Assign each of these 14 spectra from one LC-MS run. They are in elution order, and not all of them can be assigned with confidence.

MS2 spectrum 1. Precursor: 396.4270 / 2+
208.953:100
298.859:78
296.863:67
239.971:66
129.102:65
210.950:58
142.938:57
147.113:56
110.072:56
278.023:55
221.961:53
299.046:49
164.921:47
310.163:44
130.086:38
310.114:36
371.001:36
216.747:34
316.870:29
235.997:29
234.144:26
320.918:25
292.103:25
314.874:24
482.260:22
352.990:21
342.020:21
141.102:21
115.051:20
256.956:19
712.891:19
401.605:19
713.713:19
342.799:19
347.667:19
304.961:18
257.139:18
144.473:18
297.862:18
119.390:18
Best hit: unidentified
Observed mass: 790.839 Da

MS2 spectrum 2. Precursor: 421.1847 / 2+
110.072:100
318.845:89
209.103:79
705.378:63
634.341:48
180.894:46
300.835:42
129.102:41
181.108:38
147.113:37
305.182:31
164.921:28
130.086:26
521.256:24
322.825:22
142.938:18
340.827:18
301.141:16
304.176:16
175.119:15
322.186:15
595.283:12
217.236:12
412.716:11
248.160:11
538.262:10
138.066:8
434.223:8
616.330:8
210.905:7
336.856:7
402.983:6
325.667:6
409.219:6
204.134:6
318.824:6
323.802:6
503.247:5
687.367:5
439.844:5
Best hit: no confident match
Observed mass: 840.355 Da
Part of the spectrum fits: HAISEGTK, charge 2, m/z 421.72; its peaks: y1 147.113, b2 209.103, y2 248.160, y3 305.182, b3 322.186, b4 409.219, y4 434.223, y5 521.256, b5 538.262, b6 595.283, y6 634.341, y7 705.378

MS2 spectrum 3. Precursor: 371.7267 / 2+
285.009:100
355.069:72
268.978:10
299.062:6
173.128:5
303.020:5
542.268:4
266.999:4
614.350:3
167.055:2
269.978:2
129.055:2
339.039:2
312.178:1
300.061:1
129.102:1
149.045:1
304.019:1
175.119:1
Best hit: SIGPALGK
Assignment confidence: 40%
Observed mass: 741.439 Da
Annotated peaks:
a2: 173.128
y1-H2O: 129.102

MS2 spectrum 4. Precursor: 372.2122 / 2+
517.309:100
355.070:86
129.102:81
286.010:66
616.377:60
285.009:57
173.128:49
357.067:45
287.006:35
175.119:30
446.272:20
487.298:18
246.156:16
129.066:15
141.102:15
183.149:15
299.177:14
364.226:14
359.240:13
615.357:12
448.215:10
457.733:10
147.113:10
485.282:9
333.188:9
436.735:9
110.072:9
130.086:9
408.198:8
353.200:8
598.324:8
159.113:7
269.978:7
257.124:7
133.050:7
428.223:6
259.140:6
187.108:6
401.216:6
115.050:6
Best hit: GAQQIAR
Assignment confidence: 85%
Elemental formula: C30H54N12O10 | Bond coverage: 5 of 6 | Observed mass: 742.410 Da
Annotated peaks:
y1: 175.119
y4: 487.298
y2: 246.156
b2: 129.066
y3: 359.240
y5: 615.357
b3: 257.124

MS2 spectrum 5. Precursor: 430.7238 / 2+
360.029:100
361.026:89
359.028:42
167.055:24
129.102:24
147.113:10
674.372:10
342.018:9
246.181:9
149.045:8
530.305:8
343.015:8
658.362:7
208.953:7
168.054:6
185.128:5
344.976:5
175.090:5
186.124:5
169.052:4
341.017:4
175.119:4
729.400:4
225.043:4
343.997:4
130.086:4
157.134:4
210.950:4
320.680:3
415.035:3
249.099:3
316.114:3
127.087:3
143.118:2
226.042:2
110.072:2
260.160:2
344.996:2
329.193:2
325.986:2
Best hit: MAQGGQLR
Assignment confidence: 85%
Elemental formula: C34H61N13O11S | Bond coverage: 4 of 7 | Observed mass: 859.433 Da
Annotated peaks:
y5: 530.305
y6: 658.362
a2: 175.090
y1: 175.119
y7: 729.400

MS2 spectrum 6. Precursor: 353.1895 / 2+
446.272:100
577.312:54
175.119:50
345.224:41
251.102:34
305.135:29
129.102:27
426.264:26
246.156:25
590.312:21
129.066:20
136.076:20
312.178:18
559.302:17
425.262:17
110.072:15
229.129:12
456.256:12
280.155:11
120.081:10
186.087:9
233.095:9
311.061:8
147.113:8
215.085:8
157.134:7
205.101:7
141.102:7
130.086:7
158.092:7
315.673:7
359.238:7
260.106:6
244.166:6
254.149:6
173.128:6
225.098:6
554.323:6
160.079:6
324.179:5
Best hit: GAMTVAR
Assignment confidence: 85%
Elemental formula: C28H52N10O9S | Bond coverage: 5 of 6 | Observed mass: 704.364 Da
Annotated peaks:
y4: 446.272
y5: 577.312
y1: 175.119
y3: 345.224
y2: 246.156
b2: 129.066
y5-H2O: 559.302
y2-NH3: 229.129
y5-H2O(2+): 280.155
int(MT): 233.095
int(MT-H2O): 215.085
int(MT-CO): 205.101
y1-NH3: 158.092
y6-H2O(2+): 315.673
b3: 260.106

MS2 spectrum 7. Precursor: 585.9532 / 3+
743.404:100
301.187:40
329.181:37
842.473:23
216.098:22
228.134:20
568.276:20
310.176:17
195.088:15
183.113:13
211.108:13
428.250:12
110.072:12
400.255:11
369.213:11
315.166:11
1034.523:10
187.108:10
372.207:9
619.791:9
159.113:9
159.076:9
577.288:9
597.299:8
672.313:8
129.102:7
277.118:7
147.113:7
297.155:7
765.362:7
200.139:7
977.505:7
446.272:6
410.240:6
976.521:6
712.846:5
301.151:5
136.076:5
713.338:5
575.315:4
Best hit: unidentified
Observed mass: 1754.838 Da

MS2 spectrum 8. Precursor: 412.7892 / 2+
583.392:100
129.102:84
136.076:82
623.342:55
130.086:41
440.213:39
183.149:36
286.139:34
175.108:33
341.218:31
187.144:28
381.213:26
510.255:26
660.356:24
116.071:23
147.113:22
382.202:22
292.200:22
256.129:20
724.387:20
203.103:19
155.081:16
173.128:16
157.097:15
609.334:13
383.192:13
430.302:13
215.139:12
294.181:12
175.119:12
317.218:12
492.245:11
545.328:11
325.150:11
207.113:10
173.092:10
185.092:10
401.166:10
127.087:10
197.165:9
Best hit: unknown
Observed mass: 823.564 Da

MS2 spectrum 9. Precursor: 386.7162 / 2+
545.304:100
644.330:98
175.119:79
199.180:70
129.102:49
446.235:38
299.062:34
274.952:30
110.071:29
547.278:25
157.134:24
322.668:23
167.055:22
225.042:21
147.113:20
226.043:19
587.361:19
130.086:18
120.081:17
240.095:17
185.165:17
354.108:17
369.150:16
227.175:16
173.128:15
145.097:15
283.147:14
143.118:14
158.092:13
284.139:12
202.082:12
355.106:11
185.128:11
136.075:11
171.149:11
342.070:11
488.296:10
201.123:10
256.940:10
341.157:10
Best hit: no peptide assigned
Observed mass: 771.418 Da

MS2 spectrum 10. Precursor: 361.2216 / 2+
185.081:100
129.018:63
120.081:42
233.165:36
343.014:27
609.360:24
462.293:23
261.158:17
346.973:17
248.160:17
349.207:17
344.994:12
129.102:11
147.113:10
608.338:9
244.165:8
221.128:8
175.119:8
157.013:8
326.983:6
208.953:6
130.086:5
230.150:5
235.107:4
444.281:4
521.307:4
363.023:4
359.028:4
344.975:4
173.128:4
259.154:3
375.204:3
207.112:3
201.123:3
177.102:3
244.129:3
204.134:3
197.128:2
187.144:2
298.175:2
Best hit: none found
Observed mass: 720.429 Da

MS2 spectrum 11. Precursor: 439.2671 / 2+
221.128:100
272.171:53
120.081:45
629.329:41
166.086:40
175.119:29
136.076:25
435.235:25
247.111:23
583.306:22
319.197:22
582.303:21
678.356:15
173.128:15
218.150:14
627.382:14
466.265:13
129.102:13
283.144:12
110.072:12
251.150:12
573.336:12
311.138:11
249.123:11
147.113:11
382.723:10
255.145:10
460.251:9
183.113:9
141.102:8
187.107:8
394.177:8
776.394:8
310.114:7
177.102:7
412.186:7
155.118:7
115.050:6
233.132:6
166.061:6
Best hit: IHLELPR
Assignment confidence: 65%
Observed mass: 876.520 Da
Annotated peaks:
y2: 272.171
y1: 175.119
y5: 627.382
immonium H: 110.072
b2: 251.150
y6(2+): 382.723
y2-NH3: 255.145
Apparently also in the isolation window: TFYFTAK, charge 2, m/z 439.23; its peaks: y1 147.113, y2 218.150, b2 249.123, y3 319.197, b3 412.186, y4 466.265, y5 629.329, y6 776.394

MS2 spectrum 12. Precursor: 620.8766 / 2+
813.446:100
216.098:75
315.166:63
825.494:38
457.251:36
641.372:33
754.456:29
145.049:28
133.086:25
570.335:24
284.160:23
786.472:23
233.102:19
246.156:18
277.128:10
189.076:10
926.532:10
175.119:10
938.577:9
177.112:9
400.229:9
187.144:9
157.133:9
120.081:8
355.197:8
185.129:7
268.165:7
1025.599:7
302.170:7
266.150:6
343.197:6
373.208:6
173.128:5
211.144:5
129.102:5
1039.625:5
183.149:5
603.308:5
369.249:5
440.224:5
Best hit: unidentified
Observed mass: 1239.739 Da
Part of the spectrum fits: LSTIALALGPQR, charge 2, m/z 620.37; its peaks: y1 175.119, b3 302.170, y3 400.229, y4 457.251, y5 570.335, y6 641.372, y7 754.456, y8 825.494, y9 938.577, y10 1039.625

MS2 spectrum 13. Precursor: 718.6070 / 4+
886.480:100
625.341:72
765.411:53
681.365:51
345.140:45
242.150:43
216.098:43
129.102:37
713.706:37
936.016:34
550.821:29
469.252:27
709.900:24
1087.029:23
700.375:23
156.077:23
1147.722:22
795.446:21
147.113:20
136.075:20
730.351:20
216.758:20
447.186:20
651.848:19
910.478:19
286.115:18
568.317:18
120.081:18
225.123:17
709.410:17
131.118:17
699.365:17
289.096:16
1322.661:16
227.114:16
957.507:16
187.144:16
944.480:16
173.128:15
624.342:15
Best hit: unknown
Observed mass: 2870.399 Da

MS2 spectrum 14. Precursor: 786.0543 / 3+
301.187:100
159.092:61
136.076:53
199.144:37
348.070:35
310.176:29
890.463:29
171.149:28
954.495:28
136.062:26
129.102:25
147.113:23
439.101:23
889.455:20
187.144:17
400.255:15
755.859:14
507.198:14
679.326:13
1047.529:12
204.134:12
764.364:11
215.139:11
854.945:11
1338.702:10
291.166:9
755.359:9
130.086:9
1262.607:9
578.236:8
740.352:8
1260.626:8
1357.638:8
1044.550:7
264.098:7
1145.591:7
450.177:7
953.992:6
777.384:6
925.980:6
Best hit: no confident match
Observed mass: 2355.141 Da
Part of the spectrum fits: VVLDTGSSNLWVPGK, charge 2, m/z 786.43; its peaks: y1 147.113, b2 199.144, y2 204.134, y3 301.187, y4 400.255, y10 1044.550, y11 1145.591, y12 1260.626

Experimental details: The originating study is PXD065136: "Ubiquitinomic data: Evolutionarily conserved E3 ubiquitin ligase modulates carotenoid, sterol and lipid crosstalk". The sample is from Phaffia rhodozyma. Conditions of this sample: strain: CBS 6938; material: cells; time: 12 h culture; extract: K-ε-GG ubiquitin remnant peptide enrichment. Digested with trypsin. Acquisition: HCD on Q Exactive HF-X.